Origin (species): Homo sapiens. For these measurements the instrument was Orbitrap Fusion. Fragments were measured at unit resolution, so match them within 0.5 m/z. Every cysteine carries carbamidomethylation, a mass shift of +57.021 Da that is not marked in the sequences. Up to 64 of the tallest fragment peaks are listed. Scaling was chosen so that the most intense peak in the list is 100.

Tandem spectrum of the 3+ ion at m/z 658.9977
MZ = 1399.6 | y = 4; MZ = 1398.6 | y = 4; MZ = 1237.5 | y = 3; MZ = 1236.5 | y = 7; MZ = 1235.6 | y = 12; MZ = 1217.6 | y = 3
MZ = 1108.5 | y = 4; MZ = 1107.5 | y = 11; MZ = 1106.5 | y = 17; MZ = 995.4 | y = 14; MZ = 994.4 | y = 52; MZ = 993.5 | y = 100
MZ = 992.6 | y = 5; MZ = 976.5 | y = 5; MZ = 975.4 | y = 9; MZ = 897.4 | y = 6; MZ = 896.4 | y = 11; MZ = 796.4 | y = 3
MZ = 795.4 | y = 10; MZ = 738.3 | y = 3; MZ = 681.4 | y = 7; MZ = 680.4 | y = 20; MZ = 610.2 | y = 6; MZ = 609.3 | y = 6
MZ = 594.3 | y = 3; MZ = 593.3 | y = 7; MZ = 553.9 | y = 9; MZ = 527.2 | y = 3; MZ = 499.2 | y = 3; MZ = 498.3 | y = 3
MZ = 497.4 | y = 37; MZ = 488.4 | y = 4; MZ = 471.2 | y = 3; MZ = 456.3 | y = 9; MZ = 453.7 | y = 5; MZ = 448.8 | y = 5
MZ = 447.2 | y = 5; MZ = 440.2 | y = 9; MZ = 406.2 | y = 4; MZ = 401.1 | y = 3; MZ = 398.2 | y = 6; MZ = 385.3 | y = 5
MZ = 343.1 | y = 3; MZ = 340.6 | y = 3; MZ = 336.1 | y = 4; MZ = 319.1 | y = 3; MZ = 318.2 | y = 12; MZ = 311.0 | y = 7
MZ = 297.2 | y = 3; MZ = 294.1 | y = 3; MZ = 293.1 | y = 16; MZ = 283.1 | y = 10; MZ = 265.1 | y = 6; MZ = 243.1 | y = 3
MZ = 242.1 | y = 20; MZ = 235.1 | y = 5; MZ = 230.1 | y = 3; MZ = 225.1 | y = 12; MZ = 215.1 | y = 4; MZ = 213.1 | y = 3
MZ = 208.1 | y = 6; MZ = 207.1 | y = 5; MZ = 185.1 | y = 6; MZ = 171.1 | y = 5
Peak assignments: 185.1 -> y1, 385.3 -> y3, 456.3 -> y4, 593.3 -> y5, 297.2 -> y5++, 680.4 -> y6, 795.4 -> y7, 398.2 -> y7++, 896.4 -> y8, 448.8 -> y8++, 993.5 -> y9, 497.4 -> y9++, 1106.5 -> y10, 553.9 -> y10++, 1235.6 -> y11, 1398.6 -> y12, 242.1 -> b2, 343.1 -> b3, 975.4 -> y9-H2O, 1217.6 -> y11-H2O, 609.3 -> y11-H2O++, 225.1 -> b2-NH3, 440.2 -> y8-NH3++ or y8-H2O++, 594.3 -> y5 isotope, 681.4 -> y6 isotope, 796.4 -> y7 isotope, 897.4 -> y8 isotope, 994.4 -> y9 isotope, 1107.5 -> y10 isotope, 1236.5 -> y11 isotope, 1399.6 -> y12 isotope
Likeliest peptide: IQTSFYELPTDSHASLR[Label:13C(6)15N(4)]
Confidence in the match: almost certain
Calculated mass: 1973.9722 Da
Intensity explained: 71%
Bond coverage: 13 of 16
From protein: Transportin-3 (TNPO3, Q9Y5L0)
Position in protein: 71-87
Order taken from the database: I1-Q2, S4-F5, S15-L16